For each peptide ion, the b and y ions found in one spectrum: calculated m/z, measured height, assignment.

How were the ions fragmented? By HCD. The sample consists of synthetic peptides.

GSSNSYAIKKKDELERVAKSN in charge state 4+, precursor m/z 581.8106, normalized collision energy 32
133.061  712 = y1
145.061  383 = b2
220.093  274 = y2
337.701  55 = y6++
458.764  68 = y8++
515.630  123 = y13+++
523.285  150 = y9++
577.004  287 = y15+++
580.799  164 = y10++
631.358  602 = y16+++
644.846  178 = y11++
660.369  794 = y17+++
698.383  821 = y18+++
702.383  110 = b19+++
708.894  274 = y12++
727.394  999 = y19+++
731.394  164 = b20+++
772.941  301 = y13++
829.483  137 = y14++
865.002  260 = y15++
946.534  150 = y16++

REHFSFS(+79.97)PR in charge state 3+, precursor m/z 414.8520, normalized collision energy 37
175.119  410 = y1
212.109  190 = b3++
272.172  639 = y2
285.643  40 = b4++
286.151  370 = b2
329.159  80 = b5++
423.210  999 = b3
570.278  50 = b4
657.310  40 = b5

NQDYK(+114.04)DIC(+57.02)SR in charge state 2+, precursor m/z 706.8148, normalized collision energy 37
175.119  130 = y1
243.109  200 = b2
262.151  170 = y2
358.136  190 = b3
422.182  430 = y3
446.719  50 = y6++
528.251  40 = y7++
535.266  679 = y4
650.293  999 = y5
892.431  380 = y6
1055.494  460 = y7
1170.521  559 = y8

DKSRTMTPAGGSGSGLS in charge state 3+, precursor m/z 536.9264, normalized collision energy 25
106.050  200 = y1
219.134  30 = y2
410.703  20 = b7++
494.748  30 = b9++
551.769  30 = b11++
595.285  40 = b12++
623.796  60 = b13++
667.312  80 = b14++
695.823  999 = b15++
752.365  290 = b16++
820.398  30 = b7

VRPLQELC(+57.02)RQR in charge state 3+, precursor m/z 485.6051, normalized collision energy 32
175.119  166 = y1
256.177  143 = b2
297.690  48 = b5++
303.178  24 = y2
362.211  48 = b6++
366.700  190 = y5++
466.314  71 = b4
495.251  48 = y7++
551.793  48 = y8++
576.819  48 = b9++
594.372  71 = b5
600.319  999 = y9++
640.848  48 = b10++
723.415  166 = b6

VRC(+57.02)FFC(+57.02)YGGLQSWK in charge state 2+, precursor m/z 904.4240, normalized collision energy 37
147.113  889 = y1
256.177  120 = b2
333.192  559 = y2
416.207  70 = b3
420.224  450 = y3
548.283  120 = y4
563.276  100 = b4
710.344  360 = b5
775.410  170 = y7
870.375  330 = b6
938.473  90 = y8
1033.438  170 = b7
1090.460  220 = b8
1147.481  999 = b9
1260.565  390 = b10
1388.624  130 = b11
1475.656  210 = b12

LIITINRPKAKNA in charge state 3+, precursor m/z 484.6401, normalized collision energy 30
227.175  214 = b2
332.193  24 = y3
506.307  95 = y9++
556.830  380 = y10++
613.372  999 = y11++
669.914  119 = y12++

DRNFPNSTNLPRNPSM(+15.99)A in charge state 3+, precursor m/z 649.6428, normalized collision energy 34
237.090  294 = y2
272.135  63 = b2
315.653  74 = b5++
324.122  32 = y3
372.675  84 = b6++
386.178  137 = b3
394.690  74 = y7++
416.191  116 = b7++
421.175  84 = y4
466.715  32 = b8++
523.736  63 = b9++
533.247  652 = b4
580.278  126 = b10++
630.299  42 = b5
706.855  126 = b12++
744.342  347 = b6
763.877  358 = b13++
788.372  999 = y7
812.403  84 = b14++
831.374  147 = b7
855.919  221 = b15++
901.456  84 = y8
932.422  116 = b8
1015.499  126 = y9
1046.465  368 = b9
1159.549  53 = b10